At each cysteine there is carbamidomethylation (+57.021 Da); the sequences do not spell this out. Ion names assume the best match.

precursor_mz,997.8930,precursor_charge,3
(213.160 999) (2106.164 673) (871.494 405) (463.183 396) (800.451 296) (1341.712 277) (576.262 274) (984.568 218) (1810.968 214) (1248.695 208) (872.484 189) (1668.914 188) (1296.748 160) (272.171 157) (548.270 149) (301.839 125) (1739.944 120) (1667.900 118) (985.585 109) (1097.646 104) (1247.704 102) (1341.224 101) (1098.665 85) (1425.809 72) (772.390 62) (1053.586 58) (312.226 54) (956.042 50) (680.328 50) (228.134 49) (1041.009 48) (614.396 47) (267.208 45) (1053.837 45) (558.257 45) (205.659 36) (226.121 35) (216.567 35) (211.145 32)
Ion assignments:
ion	m/z
y2 +PR	272.171
y5 +LTK	614.396
y7 +GE	800.451
y8 +A	871.494
y9 +I	984.568
y10 +L	1097.646
y12 +AQ	1296.748
y15 +GWQ	1667.900
y23^2	1248.695
b2 +VL	213.160
b3 +V	312.226
internal-PSYD	463.183
internal-PSYDL	576.262
y15 13C	1668.914
Peptide candidates:
  VLVPSYDLPVVAAGWQAQLIAGELTKPR (prob. 90%)
Mods: none
Mass error: -0.7 ppm
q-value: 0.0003
Protein match: Pyrroloquinoline quinone-dependent pyranose dehydrogenase beta-propeller domain-containing protein (SMACR_09305, A0A8S8ZWW0)
Taxon: Sordaria macrospora
Stretches of unproven order: V1-L2, P4-S5, Y6-A13, G14-Q16, A17-Q18, G22-E23, L24-K26, P27-R28

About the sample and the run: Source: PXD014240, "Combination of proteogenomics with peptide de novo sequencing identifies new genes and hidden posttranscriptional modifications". Sample from Sordaria macrospora. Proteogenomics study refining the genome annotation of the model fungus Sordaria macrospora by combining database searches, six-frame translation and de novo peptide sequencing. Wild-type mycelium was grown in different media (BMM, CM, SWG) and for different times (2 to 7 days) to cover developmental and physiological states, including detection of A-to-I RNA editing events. Experimental condition: strain: R19027 (wild type); genotype: wild type; genome: PRJNA391581; material: mycelium; time: 7 days; medium: BMM liquid medium; method: trypsin digestion, pH 8. Protein digestion was performed with trypsin.